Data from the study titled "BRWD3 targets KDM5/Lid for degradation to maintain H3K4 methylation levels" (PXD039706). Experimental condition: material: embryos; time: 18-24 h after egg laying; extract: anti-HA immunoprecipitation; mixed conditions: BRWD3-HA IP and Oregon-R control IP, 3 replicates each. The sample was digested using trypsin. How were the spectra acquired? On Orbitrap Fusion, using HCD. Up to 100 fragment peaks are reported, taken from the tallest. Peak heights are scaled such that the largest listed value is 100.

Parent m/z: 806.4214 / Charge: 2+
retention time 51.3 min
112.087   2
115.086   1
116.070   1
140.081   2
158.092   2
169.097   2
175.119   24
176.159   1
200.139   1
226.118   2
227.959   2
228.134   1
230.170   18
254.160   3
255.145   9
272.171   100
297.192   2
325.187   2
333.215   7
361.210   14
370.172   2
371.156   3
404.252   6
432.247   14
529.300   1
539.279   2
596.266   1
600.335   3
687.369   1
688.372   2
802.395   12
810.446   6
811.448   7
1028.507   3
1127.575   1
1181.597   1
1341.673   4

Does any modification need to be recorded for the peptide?
Yes. The peptide carries the following: a TMT 6/10/11-plex tag on the N-terminus.

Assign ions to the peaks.
y1 175.12, y2 272.17, y8 810.45, b1 361.21, b2 432.25, b3 529.30, b4 600.34, b5 687.37, b6 802.40, y1-NH3 158.09, y2-H2O 254.16, y2-NH3 255.15, y3-NH3 370.17, a1 333.22, a2 404.25, internal AP 169.10, internal PAG 226.12, internal AGV 228.13, internal PAGV 325.19, internal PASD 371.16, internal PAGVVD 539.28, immonium R-NH3 112.09, intact tag 230.17

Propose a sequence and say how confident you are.
(+229.16)-MAPASDPAGVVDPR [0.99]

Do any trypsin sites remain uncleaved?
No site was missed.

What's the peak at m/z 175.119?
Assignment for m/z 175.119: y1, i.e. the last residue (R), charge 1+.